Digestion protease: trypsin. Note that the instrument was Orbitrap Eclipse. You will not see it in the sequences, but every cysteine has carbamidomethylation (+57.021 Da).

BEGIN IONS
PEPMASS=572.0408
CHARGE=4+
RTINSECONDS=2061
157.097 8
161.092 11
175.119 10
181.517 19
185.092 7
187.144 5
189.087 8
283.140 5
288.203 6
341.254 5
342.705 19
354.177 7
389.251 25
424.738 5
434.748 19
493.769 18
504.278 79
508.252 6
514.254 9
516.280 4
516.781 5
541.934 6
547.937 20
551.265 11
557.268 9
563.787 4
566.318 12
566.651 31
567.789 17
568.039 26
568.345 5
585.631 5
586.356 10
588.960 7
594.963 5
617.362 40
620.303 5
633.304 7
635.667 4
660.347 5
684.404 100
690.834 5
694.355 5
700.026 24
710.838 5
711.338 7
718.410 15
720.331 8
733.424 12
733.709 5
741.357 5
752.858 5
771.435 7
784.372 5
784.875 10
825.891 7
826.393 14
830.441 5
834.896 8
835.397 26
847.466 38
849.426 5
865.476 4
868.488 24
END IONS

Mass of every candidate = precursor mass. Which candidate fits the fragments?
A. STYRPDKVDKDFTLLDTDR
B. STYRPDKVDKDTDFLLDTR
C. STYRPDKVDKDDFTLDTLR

Which one? C, STYRPDKVDKDDFTLDTLR.

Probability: 0.99
Peak labels: 175.119 [y1], 288.203 [y2], 389.251 [y3], 504.278 [y4], 617.362 [y5], 718.410 [y6], 865.476 [y7], 189.087 [b2], 508.252 [b4], 720.331 [b6], 710.838 [b12++], 784.372 [b13++], 834.896 [b14++], 847.466 [y7-H2O], 825.891 [b14-H2O++], 161.092 [a2], 567.789 [parent-NH3++++], 568.039 [parent-NH3++++ isotope], 711.338 [b12++ isotope]